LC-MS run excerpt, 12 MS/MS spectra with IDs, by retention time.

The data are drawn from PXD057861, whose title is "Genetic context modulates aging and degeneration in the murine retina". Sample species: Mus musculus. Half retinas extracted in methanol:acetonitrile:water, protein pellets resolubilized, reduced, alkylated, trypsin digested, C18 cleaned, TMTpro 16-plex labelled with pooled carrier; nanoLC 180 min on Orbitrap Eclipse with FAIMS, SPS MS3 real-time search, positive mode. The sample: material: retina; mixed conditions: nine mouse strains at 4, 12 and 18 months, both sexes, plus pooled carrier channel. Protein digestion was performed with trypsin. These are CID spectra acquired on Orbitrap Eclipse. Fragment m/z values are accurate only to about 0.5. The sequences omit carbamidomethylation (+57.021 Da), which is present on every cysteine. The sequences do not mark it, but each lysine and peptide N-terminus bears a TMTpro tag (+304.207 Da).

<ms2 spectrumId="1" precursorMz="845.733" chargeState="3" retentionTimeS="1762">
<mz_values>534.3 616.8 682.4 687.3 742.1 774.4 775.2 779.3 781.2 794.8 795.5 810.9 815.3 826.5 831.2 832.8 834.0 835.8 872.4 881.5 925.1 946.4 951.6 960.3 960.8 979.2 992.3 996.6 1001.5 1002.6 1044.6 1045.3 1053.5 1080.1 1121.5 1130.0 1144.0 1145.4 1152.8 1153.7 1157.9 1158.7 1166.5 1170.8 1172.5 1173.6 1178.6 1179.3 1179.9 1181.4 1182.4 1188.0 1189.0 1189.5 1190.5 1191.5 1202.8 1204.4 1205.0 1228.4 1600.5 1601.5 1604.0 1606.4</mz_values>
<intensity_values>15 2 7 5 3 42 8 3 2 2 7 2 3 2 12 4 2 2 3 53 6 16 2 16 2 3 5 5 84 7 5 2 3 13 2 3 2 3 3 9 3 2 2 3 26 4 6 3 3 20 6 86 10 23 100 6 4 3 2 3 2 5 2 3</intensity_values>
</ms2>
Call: GGDTGSGCGPGRPEGDSAPAATTR, secure, 99%
Peak identities: 1001.5: y_21²⁺, 881.5: b_16²⁺, 774.4: y_8, 1172.5: y_12, 1189.5: b_11-H2O, 1181.4: b_23²⁺, 960.3: b_18²⁺, 946.4: y_10, 534.3: b_3, 1080.1: b_21²⁺, 775.2: y_8 isotope, 682.4: b_12²⁺, 795.5: b_14²⁺, 1044.6: b_20²⁺, 687.3: y_7, 1173.6: y_12 isotope, 779.3: b_6, 1053.5: b_9

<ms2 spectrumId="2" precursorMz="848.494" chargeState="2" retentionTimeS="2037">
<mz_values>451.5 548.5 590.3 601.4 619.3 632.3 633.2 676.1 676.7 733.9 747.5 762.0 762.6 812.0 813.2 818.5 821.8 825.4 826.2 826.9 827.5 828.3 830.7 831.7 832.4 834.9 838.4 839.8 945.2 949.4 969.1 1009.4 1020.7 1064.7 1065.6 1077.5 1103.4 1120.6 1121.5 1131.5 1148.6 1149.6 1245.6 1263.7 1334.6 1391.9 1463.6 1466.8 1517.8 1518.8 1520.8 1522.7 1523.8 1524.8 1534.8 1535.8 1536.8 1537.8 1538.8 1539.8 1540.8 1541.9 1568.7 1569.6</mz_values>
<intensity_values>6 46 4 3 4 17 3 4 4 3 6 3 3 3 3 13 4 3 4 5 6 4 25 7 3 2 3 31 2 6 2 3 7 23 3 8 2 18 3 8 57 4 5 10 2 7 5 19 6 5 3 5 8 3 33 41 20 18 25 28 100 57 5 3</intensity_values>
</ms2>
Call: GNRPGYAGAPK, secure, 99%
Peak identities: 1148.6: b_9, 548.5: y_2, 839.8: precursor-H2O²⁺, 1064.7: y_8, 1120.6: a_9, 632.3: b_3, 1077.5: b_8, 1131.5: b_9-NH3, 1020.7: b_7, 451.5: y_1, 747.5: y_5, 1245.6: b_10, 619.3: y_3, 1149.6: b_9 isotope, 1065.6: y_8 isotope, 633.2: b_3 isotope, 601.4: y_3-H2O

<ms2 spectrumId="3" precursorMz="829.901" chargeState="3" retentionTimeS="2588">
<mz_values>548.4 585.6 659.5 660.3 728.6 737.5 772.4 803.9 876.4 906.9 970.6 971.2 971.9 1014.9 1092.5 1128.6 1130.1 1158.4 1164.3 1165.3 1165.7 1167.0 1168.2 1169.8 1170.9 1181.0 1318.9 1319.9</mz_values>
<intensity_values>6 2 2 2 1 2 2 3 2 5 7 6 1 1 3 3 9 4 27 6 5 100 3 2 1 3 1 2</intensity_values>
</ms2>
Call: KKPLKQPK, probable, 90%
Peak identities: 970.6: b_6²⁺, 548.4: y_2, 906.9: b_5²⁺, 585.6: b_2²⁺, 1318.9: y_6

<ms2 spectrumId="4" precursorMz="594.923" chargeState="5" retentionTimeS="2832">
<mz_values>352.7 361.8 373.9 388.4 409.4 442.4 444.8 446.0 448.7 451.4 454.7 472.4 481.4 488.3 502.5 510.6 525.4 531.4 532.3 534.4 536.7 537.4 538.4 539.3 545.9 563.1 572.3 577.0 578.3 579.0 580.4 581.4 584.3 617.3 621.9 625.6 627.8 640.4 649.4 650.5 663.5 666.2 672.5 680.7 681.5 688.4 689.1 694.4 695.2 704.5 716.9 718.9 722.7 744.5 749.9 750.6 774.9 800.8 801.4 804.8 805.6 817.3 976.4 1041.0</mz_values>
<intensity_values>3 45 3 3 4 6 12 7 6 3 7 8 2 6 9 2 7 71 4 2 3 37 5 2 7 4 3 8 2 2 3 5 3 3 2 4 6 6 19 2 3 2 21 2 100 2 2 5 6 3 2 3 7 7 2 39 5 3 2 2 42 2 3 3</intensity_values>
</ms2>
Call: SDAAPAASDSKPSSAEPAPSSK, secure, 99%
Peak identities: 681.5: y_11²⁺, 361.8: y_4²⁺, 805.6: b_11²⁺, 672.5: y_11-H2O²⁺, 649.4: b_4, 444.8: b_7²⁺, 451.4: y_1, 650.5: b_4 isotope, 578.3: b_3

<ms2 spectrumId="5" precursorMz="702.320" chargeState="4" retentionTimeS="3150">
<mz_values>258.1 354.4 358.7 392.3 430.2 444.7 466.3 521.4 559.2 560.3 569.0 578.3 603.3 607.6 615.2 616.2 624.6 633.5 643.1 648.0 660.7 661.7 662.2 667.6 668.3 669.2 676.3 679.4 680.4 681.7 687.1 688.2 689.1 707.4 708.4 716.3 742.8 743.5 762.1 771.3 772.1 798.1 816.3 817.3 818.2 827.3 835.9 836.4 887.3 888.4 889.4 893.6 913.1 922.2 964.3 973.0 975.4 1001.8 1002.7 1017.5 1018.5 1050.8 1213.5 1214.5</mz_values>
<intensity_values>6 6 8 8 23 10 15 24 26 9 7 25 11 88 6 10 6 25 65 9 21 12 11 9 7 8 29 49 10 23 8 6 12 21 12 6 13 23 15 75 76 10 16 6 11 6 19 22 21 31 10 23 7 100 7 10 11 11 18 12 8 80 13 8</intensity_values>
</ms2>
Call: SEGEPCGDEGAEAPVEGDIHYQR, secure, 99%
Peak identities: 922.2: y_17²⁺, 607.6: y_10²⁺, 1050.8: y_19²⁺, 771.3: y_14²⁺, 643.1: y_11²⁺, 679.4: a_4, 888.4: y_7, 578.3: b_3, 521.4: b_2, 893.6: y_16²⁺, 707.4: b_4 or y_12²⁺, 835.9: y_15²⁺, 466.3: y_3, 762.1: b_12²⁺, 742.8: y_13²⁺, 1213.5: y_10, 1017.5: y_8, 603.3: y_4, 1001.8: y_18²⁺, 889.4: y_7 isotope, 444.7: y_7²⁺, 1214.5: y_10 isotope, 392.3: b_1, 358.7: y_5²⁺, 1018.5: y_8 isotope, 964.3: b_6, 913.1: y_17-H2O²⁺, 615.2: y_17³⁺, 716.3: y_5

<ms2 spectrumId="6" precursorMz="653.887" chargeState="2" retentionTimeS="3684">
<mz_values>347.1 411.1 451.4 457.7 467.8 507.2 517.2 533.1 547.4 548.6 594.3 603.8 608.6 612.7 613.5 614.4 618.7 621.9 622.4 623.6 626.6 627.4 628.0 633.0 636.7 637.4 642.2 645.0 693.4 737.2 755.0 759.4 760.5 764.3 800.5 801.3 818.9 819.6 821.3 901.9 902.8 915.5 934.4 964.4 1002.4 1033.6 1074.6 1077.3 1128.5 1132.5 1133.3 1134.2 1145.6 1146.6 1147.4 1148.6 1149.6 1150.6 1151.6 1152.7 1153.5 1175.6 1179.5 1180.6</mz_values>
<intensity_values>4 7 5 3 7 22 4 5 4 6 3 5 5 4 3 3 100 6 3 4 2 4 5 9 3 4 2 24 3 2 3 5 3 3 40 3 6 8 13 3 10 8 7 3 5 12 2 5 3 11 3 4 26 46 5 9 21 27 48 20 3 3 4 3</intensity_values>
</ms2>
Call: SDSVQLVVR, secure, 99%
Peak identities: 800.5: y_7, 645.0: precursor-H2O²⁺, 507.2: b_2, 821.3: b_5, 1033.6: b_7, 1132.5: b_8, 915.5: y_8, 934.4: b_6, 801.3: y_7 isotope, 693.4: b_4, 594.3: b_3, 1133.3: b_8 isotope

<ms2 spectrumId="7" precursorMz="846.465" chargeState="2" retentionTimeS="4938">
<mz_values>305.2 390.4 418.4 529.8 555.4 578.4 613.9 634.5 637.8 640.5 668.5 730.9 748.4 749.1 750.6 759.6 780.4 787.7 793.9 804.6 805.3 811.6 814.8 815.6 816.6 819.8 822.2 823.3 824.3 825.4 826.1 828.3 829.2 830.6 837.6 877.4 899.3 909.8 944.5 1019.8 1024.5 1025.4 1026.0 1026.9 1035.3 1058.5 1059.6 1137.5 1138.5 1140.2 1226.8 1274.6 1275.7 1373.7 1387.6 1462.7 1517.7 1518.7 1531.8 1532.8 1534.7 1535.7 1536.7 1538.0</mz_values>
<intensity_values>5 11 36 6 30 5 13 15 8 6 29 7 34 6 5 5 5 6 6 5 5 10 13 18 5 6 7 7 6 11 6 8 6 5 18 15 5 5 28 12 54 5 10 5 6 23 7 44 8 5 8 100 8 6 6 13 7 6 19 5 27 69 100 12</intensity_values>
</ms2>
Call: LHLFENPAFSGR, secure, 99%
Peak identities: 1274.6: y_11, 1024.5: y_9, 1137.5: y_10, 418.4: b_1, 748.4: y_7, 555.4: b_2, 668.5: b_3, 944.5: b_5, 1058.5: b_6, 837.6: precursor-H2O²⁺, 815.6: b_4, 877.4: y_8, 634.5: y_6, 613.9: b_8²⁺, 390.4: a_1, 637.8: y_11²⁺, 1226.8: b_8, 1138.5: y_10 isotope, 1275.7: y_11 isotope, 1517.7: b_11, 1059.6: b_6 isotope, 1518.7: b_11 isotope, 1373.7: b_9, 640.5: a_3, 787.7: a_4, 816.6: b_4 isotope, 1025.4: y_9 isotope

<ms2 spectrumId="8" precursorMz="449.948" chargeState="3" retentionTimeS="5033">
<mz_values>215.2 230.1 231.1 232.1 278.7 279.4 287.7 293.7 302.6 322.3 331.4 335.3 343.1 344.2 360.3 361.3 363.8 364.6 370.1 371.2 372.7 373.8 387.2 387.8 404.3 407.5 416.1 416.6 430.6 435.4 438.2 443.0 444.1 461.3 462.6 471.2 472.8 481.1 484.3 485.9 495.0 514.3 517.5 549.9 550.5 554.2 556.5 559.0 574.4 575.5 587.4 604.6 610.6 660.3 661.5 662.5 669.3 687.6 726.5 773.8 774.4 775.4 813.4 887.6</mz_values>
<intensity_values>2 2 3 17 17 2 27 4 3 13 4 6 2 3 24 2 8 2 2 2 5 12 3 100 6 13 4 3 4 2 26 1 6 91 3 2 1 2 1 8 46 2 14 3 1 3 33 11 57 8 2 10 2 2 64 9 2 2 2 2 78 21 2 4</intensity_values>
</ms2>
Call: VISGILTQGR, secure, 99%
Peak identities: 387.8: b_5²⁺, 461.3: y_4, 774.4: b_5, 661.5: b_4, 574.4: y_5, 495.0: b_7²⁺, 287.7: y_5²⁺, 360.3: y_3, 775.4: b_5 isotope, 232.1: y_2, 278.7: y_5-H2O²⁺, 517.5: b_2, 407.5: y_8-H2O²⁺, 559.0: b_8²⁺, 662.5: b_4 isotope, 363.8: y_7-H2O²⁺, 575.5: y_5 isotope, 485.9: b_7-H2O²⁺, 404.3: b_1, 335.3: y_6-H2O²⁺, 372.7: y_7²⁺, 887.6: b_6, 549.9: b_8-H2O²⁺, 344.2: y_6²⁺, 726.5: y_7-H2O, 361.3: y_3 isotope

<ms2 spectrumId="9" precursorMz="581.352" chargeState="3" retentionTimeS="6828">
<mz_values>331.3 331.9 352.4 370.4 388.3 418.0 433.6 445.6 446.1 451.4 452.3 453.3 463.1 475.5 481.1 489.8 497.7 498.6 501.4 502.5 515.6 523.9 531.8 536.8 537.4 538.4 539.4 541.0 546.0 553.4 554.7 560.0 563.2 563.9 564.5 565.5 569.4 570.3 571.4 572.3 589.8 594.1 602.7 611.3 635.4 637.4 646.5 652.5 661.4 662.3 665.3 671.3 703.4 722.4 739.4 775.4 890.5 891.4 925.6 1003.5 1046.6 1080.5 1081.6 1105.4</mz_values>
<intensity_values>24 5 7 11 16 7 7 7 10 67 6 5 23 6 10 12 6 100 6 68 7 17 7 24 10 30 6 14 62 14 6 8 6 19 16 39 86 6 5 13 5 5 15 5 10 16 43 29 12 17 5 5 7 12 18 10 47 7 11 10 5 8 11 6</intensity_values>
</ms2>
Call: LMLLDLSSNK, secure, 99%
Peak identities: 502.5: b_6²⁺, 451.4: y_1, 546.0: b_7²⁺, 890.5: b_5, 646.5: b_9²⁺, 565.5: y_2, 652.5: y_3, 739.4: y_4, 662.3: b_3, 637.4: b_9-H2O²⁺, 541.0: y_7²⁺, 722.4: y_4-NH3, 370.4: y_4²⁺, 446.1: b_5²⁺, 1003.5: b_6, 775.4: b_4, 635.4: y_3-NH3, 1080.5: y_7, 891.4: b_5 isotope, 452.3: y_1 isotope

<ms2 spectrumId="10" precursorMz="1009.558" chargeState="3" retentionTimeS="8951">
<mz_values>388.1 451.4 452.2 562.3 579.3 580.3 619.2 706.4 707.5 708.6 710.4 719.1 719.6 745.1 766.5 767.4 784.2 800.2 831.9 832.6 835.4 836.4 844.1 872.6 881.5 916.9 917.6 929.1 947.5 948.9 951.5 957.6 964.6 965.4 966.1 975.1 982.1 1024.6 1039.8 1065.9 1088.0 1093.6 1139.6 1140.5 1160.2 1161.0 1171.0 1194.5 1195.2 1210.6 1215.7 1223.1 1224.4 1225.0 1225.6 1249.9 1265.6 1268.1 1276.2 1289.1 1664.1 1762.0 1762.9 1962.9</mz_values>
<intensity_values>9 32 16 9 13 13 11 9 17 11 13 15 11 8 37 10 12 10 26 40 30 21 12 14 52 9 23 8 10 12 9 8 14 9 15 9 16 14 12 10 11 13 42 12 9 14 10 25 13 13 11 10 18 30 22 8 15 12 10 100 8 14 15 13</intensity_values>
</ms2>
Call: TDVVTGFDPLSLLVAETEQQQK, secure, 99%
Peak identities: 1289.1: b_21²⁺, 881.5: b_14²⁺, 1139.6: b_8, 766.5: b_12-H2O²⁺, 451.4: y_1, 835.4: y_4, 1225.0: b_20²⁺, 831.9: b_13²⁺, 1194.5: y_7, 836.4: y_4 isotope, 707.5: y_3, 719.1: b_11²⁺, 1265.6: y_8, 1762.9: b_14 isotope, 1762.0: b_14, 964.6: y_5, 1161.0: b_19²⁺, 1024.6: b_7, 872.6: b_14-H2O²⁺, 1195.2: y_19-H2O²⁺, 579.3: y_2, 1140.5: b_8 isotope, 1215.7: b_20-H2O²⁺, 947.5: y_5-NH3, 916.9: b_15²⁺, 562.3: y_2-NH3, 965.4: y_5 isotope

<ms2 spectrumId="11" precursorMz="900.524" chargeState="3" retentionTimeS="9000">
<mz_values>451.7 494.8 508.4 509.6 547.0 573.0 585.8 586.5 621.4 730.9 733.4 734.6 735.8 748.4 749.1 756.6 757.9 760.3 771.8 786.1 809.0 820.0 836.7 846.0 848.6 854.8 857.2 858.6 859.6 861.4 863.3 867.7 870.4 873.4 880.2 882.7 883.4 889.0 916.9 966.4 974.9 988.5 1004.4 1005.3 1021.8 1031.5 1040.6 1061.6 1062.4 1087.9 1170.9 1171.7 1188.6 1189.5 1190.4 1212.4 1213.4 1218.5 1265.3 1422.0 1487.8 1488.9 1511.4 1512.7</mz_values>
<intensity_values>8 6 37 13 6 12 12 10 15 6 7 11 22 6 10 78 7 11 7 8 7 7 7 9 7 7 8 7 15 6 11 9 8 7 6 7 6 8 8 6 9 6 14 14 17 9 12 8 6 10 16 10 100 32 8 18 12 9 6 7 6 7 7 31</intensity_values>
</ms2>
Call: QLLAEESLPTTPFSFILGK, secure, 99%
Peak identities: 1188.6: b_8, 756.6: y_11²⁺, 508.4: y_2, 1189.5: b_8 isotope, 621.4: y_3, 859.6: b_5, 509.6: y_2 isotope, 734.6: y_4, 1488.9: b_11 isotope, 988.5: b_6, 1487.8: b_11

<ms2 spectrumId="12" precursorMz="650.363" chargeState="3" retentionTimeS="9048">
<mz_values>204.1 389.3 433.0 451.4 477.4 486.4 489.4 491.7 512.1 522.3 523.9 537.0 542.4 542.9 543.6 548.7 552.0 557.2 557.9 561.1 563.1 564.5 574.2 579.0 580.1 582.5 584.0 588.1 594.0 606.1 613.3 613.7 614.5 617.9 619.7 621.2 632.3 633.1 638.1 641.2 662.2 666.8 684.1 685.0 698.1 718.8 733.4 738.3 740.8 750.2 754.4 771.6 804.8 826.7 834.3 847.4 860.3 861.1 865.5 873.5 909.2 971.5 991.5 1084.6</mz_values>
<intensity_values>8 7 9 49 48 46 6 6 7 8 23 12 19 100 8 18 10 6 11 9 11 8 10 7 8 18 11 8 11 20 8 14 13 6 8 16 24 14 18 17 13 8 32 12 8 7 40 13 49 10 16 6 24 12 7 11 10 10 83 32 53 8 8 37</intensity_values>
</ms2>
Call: TFFASLLPEGPPALAN, probable, 90%
Peak identities: 542.9: b_7²⁺, 865.5: y_9, 909.2: b_15²⁺, 486.4: b_6²⁺, 1084.6: b_7, 873.5: b_14²⁺, 684.1: b_10²⁺, 582.5: y_6 or b_8-H2O²⁺, 971.5: b_6, 204.1: y_2, 771.6: b_4